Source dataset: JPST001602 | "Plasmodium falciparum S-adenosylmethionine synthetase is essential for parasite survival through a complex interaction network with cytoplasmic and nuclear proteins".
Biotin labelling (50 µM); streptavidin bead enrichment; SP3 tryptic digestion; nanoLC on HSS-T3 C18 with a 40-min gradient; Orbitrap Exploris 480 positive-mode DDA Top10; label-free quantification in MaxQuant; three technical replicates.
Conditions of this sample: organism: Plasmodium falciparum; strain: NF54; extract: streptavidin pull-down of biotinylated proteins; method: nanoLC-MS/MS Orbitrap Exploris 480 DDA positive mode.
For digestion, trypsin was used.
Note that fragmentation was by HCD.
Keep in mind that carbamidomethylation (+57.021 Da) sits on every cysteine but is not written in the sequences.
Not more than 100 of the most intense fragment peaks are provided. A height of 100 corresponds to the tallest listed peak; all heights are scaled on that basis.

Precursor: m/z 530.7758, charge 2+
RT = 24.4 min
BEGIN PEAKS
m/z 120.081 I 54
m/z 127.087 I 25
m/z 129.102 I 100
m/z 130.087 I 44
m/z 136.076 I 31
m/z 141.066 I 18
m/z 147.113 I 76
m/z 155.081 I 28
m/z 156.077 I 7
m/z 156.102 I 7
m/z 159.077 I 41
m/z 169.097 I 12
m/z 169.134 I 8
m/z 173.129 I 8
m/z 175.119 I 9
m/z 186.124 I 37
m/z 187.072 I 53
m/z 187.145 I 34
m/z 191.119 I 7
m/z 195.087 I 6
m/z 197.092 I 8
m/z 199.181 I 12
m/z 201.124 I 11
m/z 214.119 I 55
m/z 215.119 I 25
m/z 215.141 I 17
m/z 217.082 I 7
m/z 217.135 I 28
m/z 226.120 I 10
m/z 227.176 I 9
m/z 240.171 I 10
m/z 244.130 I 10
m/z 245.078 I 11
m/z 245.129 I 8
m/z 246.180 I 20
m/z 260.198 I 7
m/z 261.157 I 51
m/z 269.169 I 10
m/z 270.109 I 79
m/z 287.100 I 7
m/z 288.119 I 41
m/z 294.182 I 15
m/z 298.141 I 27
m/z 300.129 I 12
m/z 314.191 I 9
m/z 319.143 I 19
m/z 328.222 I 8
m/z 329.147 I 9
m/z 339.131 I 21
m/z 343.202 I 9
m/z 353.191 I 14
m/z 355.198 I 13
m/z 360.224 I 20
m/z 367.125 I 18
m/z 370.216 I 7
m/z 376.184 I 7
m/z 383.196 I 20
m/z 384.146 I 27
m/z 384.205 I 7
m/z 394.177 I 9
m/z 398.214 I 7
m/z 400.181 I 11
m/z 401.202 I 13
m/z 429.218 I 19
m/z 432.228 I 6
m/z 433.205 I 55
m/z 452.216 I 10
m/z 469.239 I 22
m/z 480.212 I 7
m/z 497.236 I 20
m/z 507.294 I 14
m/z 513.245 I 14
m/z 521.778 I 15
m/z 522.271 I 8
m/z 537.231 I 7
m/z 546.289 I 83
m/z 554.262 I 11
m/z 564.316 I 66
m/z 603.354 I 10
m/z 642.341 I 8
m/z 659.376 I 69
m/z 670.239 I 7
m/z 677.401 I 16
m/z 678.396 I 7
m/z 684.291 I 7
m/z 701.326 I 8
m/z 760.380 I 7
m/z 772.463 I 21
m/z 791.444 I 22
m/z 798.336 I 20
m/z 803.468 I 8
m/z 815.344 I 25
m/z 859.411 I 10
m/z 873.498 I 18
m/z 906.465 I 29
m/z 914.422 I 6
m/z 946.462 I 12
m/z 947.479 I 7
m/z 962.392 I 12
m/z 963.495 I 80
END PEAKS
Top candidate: PGDNIGFNVK, secure, 99%
Modifications: none; Error: +2.0 ppm; Bonds covered: 9 of 9; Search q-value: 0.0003
Peak identities: 120.081: Imm-F; 127.087: a_2; 129.102: y_1-18; 130.087: y_1-17; 147.113: y_1; 155.081: b_2; 246.180: y_2; 270.109: b_3; 287.100: int. GDN; 319.143: int. GFN; 343.202: y_3-17; 360.224: y_3; 367.125: b_4-17; 400.181: int. GDNI; 432.228: int. NIGF; 469.239: a_5; 480.212: b_5-17; 497.236: b_5; 507.294: y_4; 521.778: precursor-18^2; 522.271: precursor-17^2; 537.231: b_6-17; 554.262: b_6; 564.316: y_5; 677.401: y_6; 684.291: b_7-17; 701.326: b_7; 791.444: y_7; 798.336: b_8-17; 906.465: y_8; 946.462: y_9-17; 963.495: y_9